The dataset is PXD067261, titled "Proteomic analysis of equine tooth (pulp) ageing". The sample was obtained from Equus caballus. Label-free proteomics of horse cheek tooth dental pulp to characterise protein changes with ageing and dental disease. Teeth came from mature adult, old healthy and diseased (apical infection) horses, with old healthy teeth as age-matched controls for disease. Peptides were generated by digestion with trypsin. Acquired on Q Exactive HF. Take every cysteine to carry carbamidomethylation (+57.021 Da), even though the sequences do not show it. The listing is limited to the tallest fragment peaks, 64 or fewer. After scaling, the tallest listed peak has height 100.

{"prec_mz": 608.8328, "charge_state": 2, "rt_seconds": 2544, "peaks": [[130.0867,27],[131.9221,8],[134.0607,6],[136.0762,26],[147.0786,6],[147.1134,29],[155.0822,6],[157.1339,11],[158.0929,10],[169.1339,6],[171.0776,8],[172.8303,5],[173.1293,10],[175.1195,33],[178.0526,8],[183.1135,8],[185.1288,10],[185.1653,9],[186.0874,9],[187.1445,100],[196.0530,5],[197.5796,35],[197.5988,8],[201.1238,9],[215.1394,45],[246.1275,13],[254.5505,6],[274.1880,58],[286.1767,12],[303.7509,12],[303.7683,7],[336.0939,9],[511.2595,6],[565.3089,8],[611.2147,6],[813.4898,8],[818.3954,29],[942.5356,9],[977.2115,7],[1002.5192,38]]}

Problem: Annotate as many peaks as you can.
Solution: 175.1195 -> y1, 274.1880 -> y2, 818.3954 -> y7, 1002.5192 -> y9, 215.1394 -> b2, 286.1767 -> b3, 158.0929 -> y1-NH3, 187.1445 -> a2, 157.1339 -> internal IA-CO, 185.1288 -> internal IA

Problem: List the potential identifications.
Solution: TIALNSVEDVR [very high, 98%]

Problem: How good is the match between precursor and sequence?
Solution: Against the calculated m/z of 608.8302, the error is +4.2 ppm.

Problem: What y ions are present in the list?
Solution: y1, y2, y7 and y9.

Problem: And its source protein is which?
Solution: Mitochondrial import inner membrane translocase subunit TIM50 (TIMM50, A0A9L0SUN6), residues 332 to 342.

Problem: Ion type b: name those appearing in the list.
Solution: b2 and b3.